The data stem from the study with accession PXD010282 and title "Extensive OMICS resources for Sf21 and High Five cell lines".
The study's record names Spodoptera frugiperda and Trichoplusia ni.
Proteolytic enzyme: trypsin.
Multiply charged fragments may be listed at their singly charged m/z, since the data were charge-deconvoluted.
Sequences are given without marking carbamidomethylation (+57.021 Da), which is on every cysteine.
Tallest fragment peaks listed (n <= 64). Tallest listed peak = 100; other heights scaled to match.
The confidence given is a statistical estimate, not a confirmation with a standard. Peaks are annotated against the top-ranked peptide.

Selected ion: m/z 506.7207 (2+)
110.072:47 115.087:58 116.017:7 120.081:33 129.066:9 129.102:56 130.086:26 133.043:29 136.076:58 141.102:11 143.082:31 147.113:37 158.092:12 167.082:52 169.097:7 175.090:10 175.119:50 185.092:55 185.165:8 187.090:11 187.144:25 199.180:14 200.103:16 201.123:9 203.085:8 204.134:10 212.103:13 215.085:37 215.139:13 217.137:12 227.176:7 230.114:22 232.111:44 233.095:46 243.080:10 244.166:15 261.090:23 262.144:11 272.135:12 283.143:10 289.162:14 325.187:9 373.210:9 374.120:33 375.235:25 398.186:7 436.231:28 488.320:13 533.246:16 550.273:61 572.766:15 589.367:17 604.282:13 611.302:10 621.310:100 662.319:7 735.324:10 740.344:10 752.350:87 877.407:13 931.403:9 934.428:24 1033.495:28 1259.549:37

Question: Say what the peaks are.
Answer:
ion	m/z
y1	175.119
y2	289.162
y3	436.231
y4	550.273
y5	621.310
y6	752.350
b2	261.090
y1-17	158.092
y2-17	272.135
y4-17	533.246
y5-17	604.282
y6-17	735.324
b2-18	243.080
b3-18	374.120
a2	233.095
F immonium	120.081

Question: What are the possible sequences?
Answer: EMMANFNR - secure, 99%

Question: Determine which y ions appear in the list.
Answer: y1, y2, y3, y4, y5 and y6.